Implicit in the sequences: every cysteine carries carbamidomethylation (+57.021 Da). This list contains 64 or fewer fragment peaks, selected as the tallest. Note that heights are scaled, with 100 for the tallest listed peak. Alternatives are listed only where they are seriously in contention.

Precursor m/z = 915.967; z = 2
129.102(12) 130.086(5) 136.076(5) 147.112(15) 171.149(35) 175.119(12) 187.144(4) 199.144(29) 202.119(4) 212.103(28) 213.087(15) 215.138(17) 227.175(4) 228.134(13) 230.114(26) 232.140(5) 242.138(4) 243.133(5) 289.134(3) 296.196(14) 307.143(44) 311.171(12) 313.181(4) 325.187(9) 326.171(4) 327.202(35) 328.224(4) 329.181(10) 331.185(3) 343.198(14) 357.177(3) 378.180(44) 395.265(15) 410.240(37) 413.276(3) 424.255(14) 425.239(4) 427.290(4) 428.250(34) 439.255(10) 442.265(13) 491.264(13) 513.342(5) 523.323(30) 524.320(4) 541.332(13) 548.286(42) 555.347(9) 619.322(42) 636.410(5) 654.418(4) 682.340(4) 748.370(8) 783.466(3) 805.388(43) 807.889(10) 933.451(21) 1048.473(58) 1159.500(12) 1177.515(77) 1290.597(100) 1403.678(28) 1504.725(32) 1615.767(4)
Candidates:
#1 VVQTLLEDQGEAGLACK: 99%
Mods: only the fixed ones | Explained intensity: 88% | Order not shown by the fragments: none
Ion assignments: 129.102 y1-H2O, 130.086 y1-NH3, 147.112 y1, 171.149 a2, 187.144 internal-TL-CO, 199.144 b2, 202.119 internal-QT-CO, 212.103 internal-QT-H2O, 215.138 internal-TL, 227.175 internal-LL, 228.134 internal-VQ, 230.114 internal-QT, 243.133 internal-LE, 289.134 y2-H2O, 307.143 y2, 311.171 internal-VQT-H2O, 325.187 internal-QTL-H2O, 327.202 b3, 328.224 internal-TLL, 329.181 internal-VQT, 343.198 internal-QTL, 378.180 y3, 410.240 b4-H2O, 428.250 b4, 442.265 internal-VQTL, 491.264 y4, 513.342 a5, 523.323 b5-H2O, 541.332 b5, 548.286 y5, 619.322 y6, 636.410 b6-H2O, 654.418 b6, 748.370 y7, 783.466 b7, 805.388 y8, 807.889 y15-H2O^2+, 933.451 y9, 1048.473 y10, 1159.500 y11-H2O, 1177.515 y11, 1290.597 y12, 1403.678 y13, 1504.725 y14, 1615.767 y15-NH3

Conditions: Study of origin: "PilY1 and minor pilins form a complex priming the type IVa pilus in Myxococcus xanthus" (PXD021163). Taxonomy: Myxococcus xanthus DK 1622. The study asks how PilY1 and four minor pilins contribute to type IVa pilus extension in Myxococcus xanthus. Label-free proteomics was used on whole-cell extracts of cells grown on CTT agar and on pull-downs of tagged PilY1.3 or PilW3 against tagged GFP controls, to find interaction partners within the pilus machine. Experimental condition: strain: DK1622 derivative. Protease used: trypsin. Instrument | Q Exactive.